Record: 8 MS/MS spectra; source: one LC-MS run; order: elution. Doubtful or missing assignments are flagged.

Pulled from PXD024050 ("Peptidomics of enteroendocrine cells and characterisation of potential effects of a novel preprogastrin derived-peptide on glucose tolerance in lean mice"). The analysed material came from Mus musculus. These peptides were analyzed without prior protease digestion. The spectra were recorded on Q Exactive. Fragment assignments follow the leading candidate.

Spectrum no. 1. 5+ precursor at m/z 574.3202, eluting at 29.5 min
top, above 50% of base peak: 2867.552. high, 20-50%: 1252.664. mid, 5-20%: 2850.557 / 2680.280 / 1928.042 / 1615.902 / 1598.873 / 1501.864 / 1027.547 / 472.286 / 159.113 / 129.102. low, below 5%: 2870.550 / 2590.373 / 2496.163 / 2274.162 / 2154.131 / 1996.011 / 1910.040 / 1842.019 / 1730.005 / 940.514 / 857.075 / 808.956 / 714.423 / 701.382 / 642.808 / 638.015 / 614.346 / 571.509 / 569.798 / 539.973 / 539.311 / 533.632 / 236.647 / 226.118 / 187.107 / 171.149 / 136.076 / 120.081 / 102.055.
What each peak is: 472.286: y4, 236.647: y4(2+), 714.423: y6 +NK, 940.514: y8 +PE, 1027.547: y9 +S, 1252.664: y11 +PQ, 1501.864: b12, 1615.902: b13 +N, 539.311: b13(3+), 614.346: b15(3+) +PQ, 1928.042: b16 +S, 2154.131: b18 +PE, 569.798: y10-NH3(2+), 1598.873: b13-NH3, 1910.040: b16-H2O, 171.149: a2, 2867.552: precursor, 102.055: immonium E, 120.081: immonium F
Top hit: VVFIRMRKDKVENPQSPENKPLRS
Estimated probability: 90%
Calculated monoisotopic mass: 2866.5600 Da | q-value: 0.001 | Protein match: Cadherin-17 (Cdh17, Q9R100) | Organism: Mus musculus | Observed mass: 2866.565 Da

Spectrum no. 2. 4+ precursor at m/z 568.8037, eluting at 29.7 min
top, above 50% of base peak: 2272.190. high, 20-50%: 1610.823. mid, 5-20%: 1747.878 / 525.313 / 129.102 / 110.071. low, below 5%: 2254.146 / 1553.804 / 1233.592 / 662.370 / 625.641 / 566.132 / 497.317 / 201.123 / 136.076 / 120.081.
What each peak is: 1553.804: y16, 1610.823: y17 +G, 1747.878: y18 +H, 525.313: b5, 662.370: b6 +H, 201.123: y2-H2O, 497.317: a5, 2272.190: precursor, 110.071: immonium H, 120.081: immonium F
Top hit: RAPSIHGGSGGRGVSVSSTRFVT
Estimated probability: 60%
Next best: anything else (prob. 40%)
Observed mass: 2271.186 Da

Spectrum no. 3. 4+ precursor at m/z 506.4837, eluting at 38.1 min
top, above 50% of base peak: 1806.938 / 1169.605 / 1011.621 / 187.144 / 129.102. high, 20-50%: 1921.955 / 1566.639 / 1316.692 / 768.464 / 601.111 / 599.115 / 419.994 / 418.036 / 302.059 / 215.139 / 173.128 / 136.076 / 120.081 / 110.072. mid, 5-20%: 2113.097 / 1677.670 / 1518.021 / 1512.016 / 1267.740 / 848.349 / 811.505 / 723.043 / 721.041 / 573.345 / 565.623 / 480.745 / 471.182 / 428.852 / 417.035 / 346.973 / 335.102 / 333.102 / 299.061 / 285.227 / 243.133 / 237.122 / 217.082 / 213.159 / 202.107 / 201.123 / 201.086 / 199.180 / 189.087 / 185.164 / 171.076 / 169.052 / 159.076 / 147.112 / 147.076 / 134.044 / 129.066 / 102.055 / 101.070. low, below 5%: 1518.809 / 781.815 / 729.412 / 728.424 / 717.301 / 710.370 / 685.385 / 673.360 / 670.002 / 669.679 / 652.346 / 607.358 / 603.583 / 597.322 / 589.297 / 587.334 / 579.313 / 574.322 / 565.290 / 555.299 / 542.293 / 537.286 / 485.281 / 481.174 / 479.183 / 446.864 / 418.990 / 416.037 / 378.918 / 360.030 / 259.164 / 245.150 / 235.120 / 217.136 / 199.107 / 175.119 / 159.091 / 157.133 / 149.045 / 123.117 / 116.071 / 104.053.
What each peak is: 134.044: y1 +D, 471.182: y4 +HAE, 1566.639: y13, 848.349: y14(2+) +E, 215.139: b2 +TL, 717.301: y12-H2O(2+), 1677.670: y14-H2O, 187.144: a2, 102.055: immonium E, 110.072: immonium H, 159.091: immonium W
Top hit: TLIEDDEGKEHWVHAED
Estimated probability: 90%
Calculated monoisotopic mass: 2021.8967 Da | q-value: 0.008 | Protein match: Unconventional myosin-VIIb (Myo7b, Q99MZ6) | Organism: Mus musculus | Observed mass: 2021.906 Da

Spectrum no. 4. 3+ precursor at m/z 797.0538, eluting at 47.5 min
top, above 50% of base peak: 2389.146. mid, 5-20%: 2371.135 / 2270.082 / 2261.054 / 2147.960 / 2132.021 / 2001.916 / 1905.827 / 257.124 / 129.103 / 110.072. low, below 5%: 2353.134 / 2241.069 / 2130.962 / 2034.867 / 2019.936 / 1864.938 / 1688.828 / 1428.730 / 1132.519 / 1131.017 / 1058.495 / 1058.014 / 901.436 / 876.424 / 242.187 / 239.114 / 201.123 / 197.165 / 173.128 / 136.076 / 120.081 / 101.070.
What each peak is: 257.124: y2 +HT, 1905.827: y17, 2034.867: y18 +E, 2147.960: y19 +L, 2261.054: y20 +L, 1131.017: y20(2+), 242.187: b2 +KL, 1428.730: b13, 901.436: b16(2+) +MQN, 2019.936: b18 +MS, 2270.082: b20 +IH, 239.114: y2-H2O, 2130.962: y19-NH3, 2001.916: b18-H2O, 1058.014: b19-H2O(2+), 1058.495: b19-NH3(2+), 2389.146: precursor, 101.070: immonium Q, 110.072: immonium H
Top hit: KLLEGEESRLESGMQNMSIHT
Estimated probability: 90%
Calculated monoisotopic mass: 2388.1413 Da | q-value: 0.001 | Protein match: Keratin, type II cytoskeletal 8 (Krt8, P11679) | Organism: Mus musculus | Observed mass: 2388.140 Da

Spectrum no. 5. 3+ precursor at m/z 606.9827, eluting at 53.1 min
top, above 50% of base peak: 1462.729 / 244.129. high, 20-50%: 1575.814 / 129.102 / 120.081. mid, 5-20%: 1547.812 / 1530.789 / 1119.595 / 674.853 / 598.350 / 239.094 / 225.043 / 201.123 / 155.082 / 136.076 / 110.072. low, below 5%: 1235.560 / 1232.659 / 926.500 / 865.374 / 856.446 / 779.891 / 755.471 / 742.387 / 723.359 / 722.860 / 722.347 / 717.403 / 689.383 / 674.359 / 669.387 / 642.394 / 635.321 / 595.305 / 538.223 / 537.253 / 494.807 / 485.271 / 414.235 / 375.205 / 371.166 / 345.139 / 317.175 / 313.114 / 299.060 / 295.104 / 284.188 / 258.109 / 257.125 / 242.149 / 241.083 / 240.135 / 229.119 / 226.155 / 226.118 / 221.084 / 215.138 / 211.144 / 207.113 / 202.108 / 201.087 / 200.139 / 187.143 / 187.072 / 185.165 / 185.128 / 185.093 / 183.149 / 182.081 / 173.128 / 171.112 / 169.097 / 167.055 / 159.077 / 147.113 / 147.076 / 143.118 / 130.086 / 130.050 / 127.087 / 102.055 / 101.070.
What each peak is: 147.076: y2 +GA, 244.129: y3 +P, 414.235: b4, 485.271: b5 +A, 598.350: b6 +L, 669.387: b7 +A, 1119.595: b12, 1232.659: b13 +L, 674.359: b14(2+) +D, 1462.729: b15 +D, 1575.814: b16 +L, 226.118: y3-H2O, 211.144: b2-NH3, 722.860: b15-H2O(2+), 723.359: b15-NH3(2+), 779.891: b16-NH3(2+), 856.446: b18-H2O(2+), 1547.812: a16, 127.087: internal PG-CO, 143.118: internal VA-CO, 155.082: internal PG, 159.077: internal AD-CO, 171.112: internal VA, 185.128: internal AL, 187.072: internal AD, 201.123: internal LD-CO, 229.119: internal LD, 257.125: internal ANA, 258.109: internal ADA, 110.072: immonium H
Top hit: KVADALANAAGHLDDLPGA
Estimated probability: 99%
Calculated monoisotopic mass: 1817.9272 Da | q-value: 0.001 | Observed mass: 1817.926 Da

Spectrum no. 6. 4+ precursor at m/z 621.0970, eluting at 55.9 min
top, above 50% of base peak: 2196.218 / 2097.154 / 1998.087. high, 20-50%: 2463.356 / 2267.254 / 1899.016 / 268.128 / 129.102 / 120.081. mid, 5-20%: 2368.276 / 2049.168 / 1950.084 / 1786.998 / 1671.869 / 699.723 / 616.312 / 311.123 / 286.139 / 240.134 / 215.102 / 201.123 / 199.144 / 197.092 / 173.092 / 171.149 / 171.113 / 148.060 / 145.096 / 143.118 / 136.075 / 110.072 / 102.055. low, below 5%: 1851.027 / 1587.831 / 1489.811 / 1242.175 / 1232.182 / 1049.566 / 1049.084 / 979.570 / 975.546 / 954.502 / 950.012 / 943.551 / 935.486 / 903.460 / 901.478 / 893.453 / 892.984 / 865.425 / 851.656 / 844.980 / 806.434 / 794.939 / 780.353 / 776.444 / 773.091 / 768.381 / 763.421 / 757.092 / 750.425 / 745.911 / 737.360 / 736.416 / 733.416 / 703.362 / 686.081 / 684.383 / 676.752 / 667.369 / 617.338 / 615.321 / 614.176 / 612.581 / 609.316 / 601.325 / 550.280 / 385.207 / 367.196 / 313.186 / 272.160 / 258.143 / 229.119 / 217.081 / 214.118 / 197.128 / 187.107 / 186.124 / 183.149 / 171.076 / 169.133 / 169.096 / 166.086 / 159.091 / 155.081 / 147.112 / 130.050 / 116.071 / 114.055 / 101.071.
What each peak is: 148.060: y1 +E, 311.123: y2 +Y, 768.381: y6, 892.984: y15(2+), 1899.016: y16 +N, 950.012: y16(2+), 1998.087: y17 +V, 2097.154: y18 +V, 1049.084: y18(2+), 699.723: y18(3+), 2196.218: y19 +V, 2267.254: y20 +A, 114.055: b1 +[Acetyl]-A, 215.102: b2 +T, 286.139: b3 +A, 385.207: b4 +V, 130.050: y1-H2O, 935.486: y8-H2O, 197.092: b2-H2O, 268.128: b3-H2O, 367.196: b4-H2O, 187.107: a2, 258.143: a3, 143.118: internal AV-CO, 145.096: internal TA-CO, 155.081: internal TA-H2O, 171.113: internal AV, 171.149: internal VV-CO, 173.092: internal TA, 186.124: internal GK, 199.144: internal VV, 201.123: internal EV-CO, 214.118: internal VN, 229.119: internal EV, 272.160: internal TAV, 313.186: internal VVN, 102.055: immonium E, 136.075: immonium Y
Top hit: [Acetyl]-ATAVVVNIGKKLYEGKTKEVYE
Estimated probability: 99%
Calculated monoisotopic mass: 2480.3526 Da | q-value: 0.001 | Protein match: Bifunctional phosphoribosylaminoimidazole carboxylase/phosphoribosylaminoimidazole succinocarboxamide synthetase (Paics, Q9DCL9) | Organism: Mus musculus | Observed mass: 2480.359 Da

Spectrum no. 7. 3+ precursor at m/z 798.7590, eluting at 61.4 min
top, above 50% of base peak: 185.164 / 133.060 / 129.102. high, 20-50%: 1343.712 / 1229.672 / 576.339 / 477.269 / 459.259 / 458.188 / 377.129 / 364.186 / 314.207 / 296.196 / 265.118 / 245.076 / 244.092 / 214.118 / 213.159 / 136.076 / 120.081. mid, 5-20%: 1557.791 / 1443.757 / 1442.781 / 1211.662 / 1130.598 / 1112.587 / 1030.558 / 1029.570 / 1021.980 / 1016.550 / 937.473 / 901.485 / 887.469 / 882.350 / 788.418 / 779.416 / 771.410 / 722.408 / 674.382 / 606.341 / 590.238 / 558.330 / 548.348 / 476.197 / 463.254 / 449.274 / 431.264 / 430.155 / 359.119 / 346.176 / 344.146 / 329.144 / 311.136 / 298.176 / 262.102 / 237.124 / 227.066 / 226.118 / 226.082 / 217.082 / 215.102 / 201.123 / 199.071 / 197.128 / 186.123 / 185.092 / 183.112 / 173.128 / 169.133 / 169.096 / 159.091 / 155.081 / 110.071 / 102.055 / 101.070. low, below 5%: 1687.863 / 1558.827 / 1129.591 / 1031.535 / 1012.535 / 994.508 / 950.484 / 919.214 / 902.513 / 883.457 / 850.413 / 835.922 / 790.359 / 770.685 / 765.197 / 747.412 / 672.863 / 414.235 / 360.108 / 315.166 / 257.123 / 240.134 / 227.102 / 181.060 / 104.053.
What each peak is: 133.060: y1 +N, 262.102: y2 +E, 377.129: y3 +D, 476.197: y4 +V, 590.238: y5 +N, 790.359: y7 +TV, 213.159: b2 +LV, 314.207: b3 +T, 477.269: b4 +Y, 576.339: b5 +V, 244.092: y2-H2O, 245.076: y2-NH3, 359.119: y3-H2O, 458.188: y4-H2O, 950.484: y17-H2O(2+), 296.196: b3-H2O, 459.259: b4-H2O, 558.330: b5-H2O, 185.164: a2, 449.274: a4, 169.133: internal VP-CO, 173.128: internal VT-CO, 183.112: internal VT-H2O, 186.123: internal VN-CO, 197.128: internal VP, 201.123: internal VT, 214.118: internal VN, 215.102: internal VD, 237.124: internal TY-CO, 265.118: internal TY, 298.176: internal PVT, 315.166: internal TVN, 329.144: internal NVD, 344.146: internal VDE, 346.176: internal VTY-H2O, 364.186: internal VTY, 414.235: internal TVNV, 463.254: internal VTYV, 674.382: internal PVTTFK, 101.070: immonium Q, 102.055: immonium E, 120.081: immonium F, 136.076: immonium Y
Top hit: LVTYVPVTTFKNLQTVNVDEN
Estimated probability: 99%
Calculated monoisotopic mass: 2393.2478 Da | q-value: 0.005 | Protein match: Large ribosomal subunit protein eL31 (Rpl31, P62900) | Organism: Mus musculus | Observed mass: 2393.255 Da

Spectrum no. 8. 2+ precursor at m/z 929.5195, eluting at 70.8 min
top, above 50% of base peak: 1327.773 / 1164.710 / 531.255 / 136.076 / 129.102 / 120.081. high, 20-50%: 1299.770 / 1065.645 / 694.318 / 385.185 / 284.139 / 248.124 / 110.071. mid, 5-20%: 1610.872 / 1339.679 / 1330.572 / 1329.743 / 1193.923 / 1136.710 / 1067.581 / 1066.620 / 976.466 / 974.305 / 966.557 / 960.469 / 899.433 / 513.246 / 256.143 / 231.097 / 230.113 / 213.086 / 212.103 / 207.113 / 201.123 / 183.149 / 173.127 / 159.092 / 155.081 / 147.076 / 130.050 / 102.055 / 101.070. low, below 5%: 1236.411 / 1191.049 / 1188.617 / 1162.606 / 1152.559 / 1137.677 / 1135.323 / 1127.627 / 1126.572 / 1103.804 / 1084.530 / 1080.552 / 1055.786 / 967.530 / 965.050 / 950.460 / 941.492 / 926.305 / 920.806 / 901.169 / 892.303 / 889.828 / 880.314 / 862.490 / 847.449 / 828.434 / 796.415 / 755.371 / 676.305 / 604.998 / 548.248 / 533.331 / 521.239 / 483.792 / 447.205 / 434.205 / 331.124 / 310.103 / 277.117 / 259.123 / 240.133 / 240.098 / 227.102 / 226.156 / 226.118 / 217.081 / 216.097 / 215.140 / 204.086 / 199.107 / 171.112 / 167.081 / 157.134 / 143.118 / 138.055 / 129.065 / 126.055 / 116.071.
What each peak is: 147.076: y1 +Q, 248.124: y2 +T, 434.205: y3 +W, 531.255: y4 +P, 694.318: y5 +Y, 966.557: b10, 483.792: b10(2+), 1065.645: b11 +V, 533.331: b11(2+), 1164.710: b12 +V, 1327.773: b13 +Y, 129.065: y1-H2O, 130.050: y1-NH3, 230.113: y2-H2O, 231.097: y2-NH3, 513.246: y4-H2O, 676.305: y5-H2O, 129.102: a2, 1136.710: a12, 1299.770: a13, 143.118: internal LG-CO, 171.112: internal LG, 256.143: internal PW-CO, 284.139: internal PW, 385.185: internal PWT, 447.205: internal YPW, 548.248: internal YPWT, 101.070: immonium Q, 102.055: immonium E, 136.076: immonium Y, 159.092: immonium W
Top hit: VGGEALGRLLVVYPWTQ
Estimated probability: 90%
Calculated monoisotopic mass: 1857.0149 Da | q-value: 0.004 | Observed mass: 1857.024 Da